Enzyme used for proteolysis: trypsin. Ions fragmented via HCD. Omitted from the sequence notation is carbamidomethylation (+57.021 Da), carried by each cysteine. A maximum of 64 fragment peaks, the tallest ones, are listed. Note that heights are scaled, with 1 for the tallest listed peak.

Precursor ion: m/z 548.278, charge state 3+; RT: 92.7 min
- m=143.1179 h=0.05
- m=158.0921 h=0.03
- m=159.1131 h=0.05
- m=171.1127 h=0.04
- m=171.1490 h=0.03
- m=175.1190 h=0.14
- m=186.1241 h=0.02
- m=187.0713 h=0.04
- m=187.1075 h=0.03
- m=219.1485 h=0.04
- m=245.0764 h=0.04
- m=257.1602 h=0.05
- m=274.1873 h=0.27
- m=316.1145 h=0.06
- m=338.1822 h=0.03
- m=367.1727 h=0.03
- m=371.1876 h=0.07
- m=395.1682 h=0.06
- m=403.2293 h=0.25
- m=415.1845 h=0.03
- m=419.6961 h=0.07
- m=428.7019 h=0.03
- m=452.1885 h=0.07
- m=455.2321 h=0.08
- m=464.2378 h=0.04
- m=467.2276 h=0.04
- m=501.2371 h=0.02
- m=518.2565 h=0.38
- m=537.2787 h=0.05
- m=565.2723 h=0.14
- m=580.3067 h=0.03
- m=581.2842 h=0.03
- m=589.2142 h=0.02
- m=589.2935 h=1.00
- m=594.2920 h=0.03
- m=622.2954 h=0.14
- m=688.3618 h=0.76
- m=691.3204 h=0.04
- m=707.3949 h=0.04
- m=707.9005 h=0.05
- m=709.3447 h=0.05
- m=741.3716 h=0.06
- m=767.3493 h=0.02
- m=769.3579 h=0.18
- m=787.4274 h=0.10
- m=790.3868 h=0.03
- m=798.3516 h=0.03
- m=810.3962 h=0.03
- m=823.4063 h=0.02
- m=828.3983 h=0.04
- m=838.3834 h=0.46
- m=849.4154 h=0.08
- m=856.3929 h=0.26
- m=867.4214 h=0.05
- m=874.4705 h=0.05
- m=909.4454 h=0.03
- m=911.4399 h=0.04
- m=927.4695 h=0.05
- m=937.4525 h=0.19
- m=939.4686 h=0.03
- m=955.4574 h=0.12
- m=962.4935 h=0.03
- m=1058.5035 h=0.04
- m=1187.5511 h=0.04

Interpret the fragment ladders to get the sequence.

From precursor m/z 548.278 and charge 3+, the neutral mass comes to 1641.812 Da.

In the y series, reading runs from the C-terminus and begins at water plus a proton (19.018):
y1 175.1190: +156.1012 = R
y2 274.1873: +99.0683 = V
y3 403.2293: +129.0420 = E
y4 518.2565: +115.0272 = D
y5 589.2935: +71.0370 = A
y6 688.3618: +99.0683 = V
y7 787.4274: +99.0656 = V
y8 874.4705: +87.0431 = S
Difference between MH+ and the last y ion: 768.35 = a gap of unknown composition

b ions, from the N-terminus, starting at a proton (1.007):
b ion 395.1682: +394.1609 = a gap of unknown composition
b ion 452.1885: +57.0203 = G
b ion 565.2723: +113.0838 = L/I
b ion 622.2954: +57.0231 = G
b ion 769.3579: +147.0625 = F
b ion 856.3929: +87.0350 = S
b ion 955.4574: +99.0645 = V

The steps fix {394.1609}GLGFSVVADEVR, where a mass stands for residues that they leave open. L is written for L/I.

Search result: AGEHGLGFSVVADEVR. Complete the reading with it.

Gap 394.1609 -> AGEH (394.160)
Its calculated mass is 1641.811 Da, and the precursor gives 1641.812.

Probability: 99%
Ion assignments:
143.1179 int(GL-CO)
158.0921 y1-NH3
159.1131 int(SV-CO)
171.1127 int(GL)
175.1190 y1
187.0713 int(GE)
187.1075 int(SV)
245.0764 int(DE)
257.1602 y2-NH3
274.1873 y2
316.1145 int(ADE)
367.1727 a4
395.1682 b4
403.2293 y3
415.1845 int(VADE)
419.6961 b9-H2O++
428.7019 b9++
452.1885 b5
518.2565 y4
537.2787 a6
565.2723 b6
589.2935 y5
622.2954 b7
688.3618 y6
741.3716 a8
769.3579 b8
787.4274 y7
828.3983 a9
838.3834 b9-H2O
856.3929 b9
874.4705 y8
927.4695 a10
937.4525 b10-H2O
955.4574 b10